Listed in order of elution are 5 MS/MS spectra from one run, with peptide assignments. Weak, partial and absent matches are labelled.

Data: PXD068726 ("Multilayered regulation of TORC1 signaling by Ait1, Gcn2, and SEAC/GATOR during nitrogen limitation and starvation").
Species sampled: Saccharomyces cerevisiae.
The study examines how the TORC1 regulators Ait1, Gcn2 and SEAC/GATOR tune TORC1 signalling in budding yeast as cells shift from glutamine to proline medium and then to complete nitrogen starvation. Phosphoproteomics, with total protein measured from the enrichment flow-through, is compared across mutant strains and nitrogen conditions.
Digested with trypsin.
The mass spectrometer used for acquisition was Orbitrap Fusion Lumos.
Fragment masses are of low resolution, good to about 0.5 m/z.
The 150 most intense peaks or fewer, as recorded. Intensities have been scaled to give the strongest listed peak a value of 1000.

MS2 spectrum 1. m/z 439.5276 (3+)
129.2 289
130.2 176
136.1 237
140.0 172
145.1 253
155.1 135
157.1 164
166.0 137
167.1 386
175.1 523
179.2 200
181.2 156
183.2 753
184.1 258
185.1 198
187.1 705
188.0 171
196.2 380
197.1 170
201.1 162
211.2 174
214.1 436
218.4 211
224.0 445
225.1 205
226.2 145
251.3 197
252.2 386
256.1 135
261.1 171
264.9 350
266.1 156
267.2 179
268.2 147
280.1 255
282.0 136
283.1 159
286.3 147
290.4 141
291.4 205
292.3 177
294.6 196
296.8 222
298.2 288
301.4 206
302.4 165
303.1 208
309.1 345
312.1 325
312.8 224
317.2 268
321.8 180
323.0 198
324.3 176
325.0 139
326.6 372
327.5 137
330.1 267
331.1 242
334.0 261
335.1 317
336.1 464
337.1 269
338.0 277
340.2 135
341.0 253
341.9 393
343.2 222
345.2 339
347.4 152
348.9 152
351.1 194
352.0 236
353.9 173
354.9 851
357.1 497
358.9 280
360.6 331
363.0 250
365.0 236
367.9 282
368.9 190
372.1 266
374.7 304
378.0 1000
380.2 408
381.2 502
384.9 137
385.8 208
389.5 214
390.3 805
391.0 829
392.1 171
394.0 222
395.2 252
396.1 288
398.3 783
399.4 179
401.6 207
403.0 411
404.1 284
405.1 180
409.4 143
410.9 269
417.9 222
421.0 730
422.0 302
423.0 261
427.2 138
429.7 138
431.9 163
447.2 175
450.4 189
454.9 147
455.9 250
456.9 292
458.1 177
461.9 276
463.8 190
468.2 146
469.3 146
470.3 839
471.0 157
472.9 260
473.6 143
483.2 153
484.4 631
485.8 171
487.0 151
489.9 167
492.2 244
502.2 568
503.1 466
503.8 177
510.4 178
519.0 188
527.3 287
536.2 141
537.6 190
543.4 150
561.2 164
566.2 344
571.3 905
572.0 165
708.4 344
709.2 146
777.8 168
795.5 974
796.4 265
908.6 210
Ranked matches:
1) SGS(+79.97)PISHMQHR - fairly confident
Marked peaks:
mz,ion
175.1,y1+
571.3,y4+
708.4,y5+
354.9,y5++
795.5,y6+
398.3,y6++
336.1,y8+++
145.1,b2+
572.0,b10++
214.1,b3-H3PO4+
390.3,b8-H3PO4++
312.1,y2+ or b3+
796.4,y6+ iso1

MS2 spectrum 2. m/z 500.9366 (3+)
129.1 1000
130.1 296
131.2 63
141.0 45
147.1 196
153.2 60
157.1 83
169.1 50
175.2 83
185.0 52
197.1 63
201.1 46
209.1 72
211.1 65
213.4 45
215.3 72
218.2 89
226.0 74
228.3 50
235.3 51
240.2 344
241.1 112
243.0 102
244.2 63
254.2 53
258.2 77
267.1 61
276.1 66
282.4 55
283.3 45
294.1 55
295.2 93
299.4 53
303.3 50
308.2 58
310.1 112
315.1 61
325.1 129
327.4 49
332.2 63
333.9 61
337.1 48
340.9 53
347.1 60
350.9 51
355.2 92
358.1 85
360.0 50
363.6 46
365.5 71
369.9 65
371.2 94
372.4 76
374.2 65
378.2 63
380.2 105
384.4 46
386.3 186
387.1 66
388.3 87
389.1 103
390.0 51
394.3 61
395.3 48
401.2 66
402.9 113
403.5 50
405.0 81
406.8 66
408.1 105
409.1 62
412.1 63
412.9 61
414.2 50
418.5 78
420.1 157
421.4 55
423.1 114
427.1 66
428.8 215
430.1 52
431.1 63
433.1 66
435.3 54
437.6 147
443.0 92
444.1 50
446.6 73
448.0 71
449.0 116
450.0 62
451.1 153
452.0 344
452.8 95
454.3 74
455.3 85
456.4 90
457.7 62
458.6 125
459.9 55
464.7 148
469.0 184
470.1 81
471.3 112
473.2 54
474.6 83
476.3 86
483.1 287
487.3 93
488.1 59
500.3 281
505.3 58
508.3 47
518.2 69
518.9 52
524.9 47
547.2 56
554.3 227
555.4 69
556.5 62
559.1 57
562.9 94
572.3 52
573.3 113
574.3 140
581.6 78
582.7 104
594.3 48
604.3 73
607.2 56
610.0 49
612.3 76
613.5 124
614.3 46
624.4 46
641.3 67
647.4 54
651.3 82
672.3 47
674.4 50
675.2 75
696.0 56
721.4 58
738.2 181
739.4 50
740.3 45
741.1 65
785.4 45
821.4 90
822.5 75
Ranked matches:
1) KEPVKT(+79.97)PSPAPAAK - confident
Marked peaks:
mz,ion
147.1,y1+
218.2,y2+
386.3,y4+
554.3,y6+
258.2,b2+
355.2,b3+
454.3,b4+
129.1,y1-H2O+
240.2,b2-H2O+
387.1,y4+ iso1
555.4,y6+ iso1

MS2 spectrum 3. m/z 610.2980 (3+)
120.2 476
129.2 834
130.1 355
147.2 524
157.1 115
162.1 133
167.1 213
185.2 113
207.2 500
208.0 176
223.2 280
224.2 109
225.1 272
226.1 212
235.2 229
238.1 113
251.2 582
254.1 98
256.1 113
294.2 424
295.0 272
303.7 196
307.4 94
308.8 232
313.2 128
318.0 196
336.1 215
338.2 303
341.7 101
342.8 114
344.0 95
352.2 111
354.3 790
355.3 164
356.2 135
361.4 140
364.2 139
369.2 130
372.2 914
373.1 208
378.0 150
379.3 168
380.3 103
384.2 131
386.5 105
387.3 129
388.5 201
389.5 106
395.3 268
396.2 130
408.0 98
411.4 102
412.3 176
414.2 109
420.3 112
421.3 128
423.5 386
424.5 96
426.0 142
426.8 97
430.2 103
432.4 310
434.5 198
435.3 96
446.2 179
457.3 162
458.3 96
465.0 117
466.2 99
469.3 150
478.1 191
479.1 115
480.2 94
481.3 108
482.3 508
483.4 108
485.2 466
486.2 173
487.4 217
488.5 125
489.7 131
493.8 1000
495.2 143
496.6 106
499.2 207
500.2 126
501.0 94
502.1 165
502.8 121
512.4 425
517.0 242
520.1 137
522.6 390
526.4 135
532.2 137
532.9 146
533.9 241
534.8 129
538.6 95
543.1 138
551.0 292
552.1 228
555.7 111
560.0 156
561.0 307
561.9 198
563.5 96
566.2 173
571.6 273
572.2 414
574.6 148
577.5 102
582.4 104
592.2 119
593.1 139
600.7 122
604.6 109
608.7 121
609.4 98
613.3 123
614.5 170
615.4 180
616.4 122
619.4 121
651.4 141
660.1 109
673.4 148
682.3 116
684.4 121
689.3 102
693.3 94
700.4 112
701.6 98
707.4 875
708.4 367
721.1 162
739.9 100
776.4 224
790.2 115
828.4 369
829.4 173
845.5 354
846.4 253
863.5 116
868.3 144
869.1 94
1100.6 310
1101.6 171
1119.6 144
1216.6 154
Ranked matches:
1) FSHIKPSASS(+79.97)PQSTFK - leaning
2) FSHIKPSAS(+79.97)SPQSTFK - doubtful
Marked peaks (first sequence):
mz,ion
147.2,y1+
294.2,y2+
395.3,y3+
482.3,y4+
707.4,y6+
481.3,y8++
517.0,y9++
1216.6,y11+
235.2,b2+
372.2,b3+
485.2,b4+
613.3,b5+
307.4,b5++
129.2,y1-H2O+
776.4,y7-H3PO4+
863.5,y8-H3PO4+
432.4,y8-H3PO4++
207.2,a2+
120.2,imm F
373.1,b3+ iso1
483.4,y4+ iso1
486.2,b4+ iso1
708.4,y6+ iso1

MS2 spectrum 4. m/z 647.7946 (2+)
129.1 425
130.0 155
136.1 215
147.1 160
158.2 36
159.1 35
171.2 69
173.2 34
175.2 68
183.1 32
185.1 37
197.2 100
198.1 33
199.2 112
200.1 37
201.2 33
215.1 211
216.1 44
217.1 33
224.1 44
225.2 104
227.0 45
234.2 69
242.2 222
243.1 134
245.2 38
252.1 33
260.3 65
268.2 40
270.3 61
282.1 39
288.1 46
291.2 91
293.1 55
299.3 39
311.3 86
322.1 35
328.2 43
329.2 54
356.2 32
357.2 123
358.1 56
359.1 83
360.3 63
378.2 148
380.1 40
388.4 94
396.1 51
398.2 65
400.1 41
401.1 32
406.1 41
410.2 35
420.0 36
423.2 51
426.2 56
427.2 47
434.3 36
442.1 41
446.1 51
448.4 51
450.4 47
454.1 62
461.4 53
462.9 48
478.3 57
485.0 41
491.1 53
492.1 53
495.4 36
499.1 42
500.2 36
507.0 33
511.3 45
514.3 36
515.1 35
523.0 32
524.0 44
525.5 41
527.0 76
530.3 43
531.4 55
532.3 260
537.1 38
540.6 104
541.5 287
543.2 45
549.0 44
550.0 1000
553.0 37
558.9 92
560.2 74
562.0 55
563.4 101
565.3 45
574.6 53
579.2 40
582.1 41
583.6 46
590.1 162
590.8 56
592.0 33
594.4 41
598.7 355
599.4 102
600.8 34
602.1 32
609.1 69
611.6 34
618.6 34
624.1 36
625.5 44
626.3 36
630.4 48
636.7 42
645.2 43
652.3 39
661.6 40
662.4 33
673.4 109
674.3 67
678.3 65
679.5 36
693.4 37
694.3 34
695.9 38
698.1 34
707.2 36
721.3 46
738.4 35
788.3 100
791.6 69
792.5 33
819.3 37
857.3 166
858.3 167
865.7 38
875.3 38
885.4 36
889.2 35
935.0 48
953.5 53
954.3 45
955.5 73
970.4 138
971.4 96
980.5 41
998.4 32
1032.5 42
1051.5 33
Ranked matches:
1) KLS(+79.97)DLS(+79.97)LSGSK - fairly confident
Marked peaks:
mz,ion
147.1,y1+
234.2,y2+
291.2,y3+
378.2,y4+
242.2,b2+
129.1,y1-H2O+
673.4,y7-H3PO4+
788.3,y8-H3PO4+
955.5,y9-H3PO4+
225.2,b2-NH3+
311.3,b3-H3PO4+
426.2,b4-H3PO4+
598.7,precursor-H3PO4++

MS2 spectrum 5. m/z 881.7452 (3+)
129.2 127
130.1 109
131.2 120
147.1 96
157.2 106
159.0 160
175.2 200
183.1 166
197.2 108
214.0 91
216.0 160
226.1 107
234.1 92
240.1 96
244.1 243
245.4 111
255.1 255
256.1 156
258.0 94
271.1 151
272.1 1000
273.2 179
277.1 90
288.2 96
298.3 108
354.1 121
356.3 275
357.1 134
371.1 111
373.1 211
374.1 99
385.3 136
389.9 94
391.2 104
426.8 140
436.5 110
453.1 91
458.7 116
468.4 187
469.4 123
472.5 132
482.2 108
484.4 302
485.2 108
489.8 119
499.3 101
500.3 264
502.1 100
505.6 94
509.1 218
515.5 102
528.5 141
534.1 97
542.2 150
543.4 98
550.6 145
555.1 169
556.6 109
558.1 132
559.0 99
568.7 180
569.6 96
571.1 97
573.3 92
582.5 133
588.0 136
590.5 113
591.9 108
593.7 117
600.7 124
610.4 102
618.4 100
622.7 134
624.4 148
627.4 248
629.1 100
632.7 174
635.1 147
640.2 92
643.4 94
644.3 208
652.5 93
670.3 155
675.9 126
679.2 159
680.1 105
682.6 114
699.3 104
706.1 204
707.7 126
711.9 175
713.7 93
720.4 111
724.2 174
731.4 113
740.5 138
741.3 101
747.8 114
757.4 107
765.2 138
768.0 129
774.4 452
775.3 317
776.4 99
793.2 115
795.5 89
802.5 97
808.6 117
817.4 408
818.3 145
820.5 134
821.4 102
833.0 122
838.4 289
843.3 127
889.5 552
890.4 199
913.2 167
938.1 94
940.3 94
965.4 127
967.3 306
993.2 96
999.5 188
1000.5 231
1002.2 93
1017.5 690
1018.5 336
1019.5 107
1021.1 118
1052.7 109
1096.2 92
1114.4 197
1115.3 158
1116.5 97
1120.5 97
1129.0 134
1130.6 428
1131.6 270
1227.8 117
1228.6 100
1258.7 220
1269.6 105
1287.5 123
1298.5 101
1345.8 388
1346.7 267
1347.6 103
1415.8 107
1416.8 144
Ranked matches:
1) RNS(+79.97)QSANEM(+15.99)LASQIQDFQNIPR - leaning
2) RNSQS(+79.97)ANEM(+15.99)LASQIQDFQNIPR - doubtful
Marked peaks (first sequence):
mz,ion
175.2,y1+
272.1,y2+
385.3,y3+
499.3,y4+
627.4,y5+
774.4,y6+
889.5,y7+
1017.5,y8+
1130.6,y9+
1258.7,y10+
1345.8,y11+
1416.8,y12+
271.1,b2+
724.2,b6+
838.4,b7+
967.3,b8+
484.4,b8++
1114.4,b9+
1298.5,b11+
999.5,y8-H2O+
644.3,b12-H3PO4++
757.4,b13++ or y6-NH3+
890.4,y7+ iso1
1018.5,y8+ iso1
1115.3,b9+ iso1
1131.6,y9+ iso1
1346.7,y11+ iso1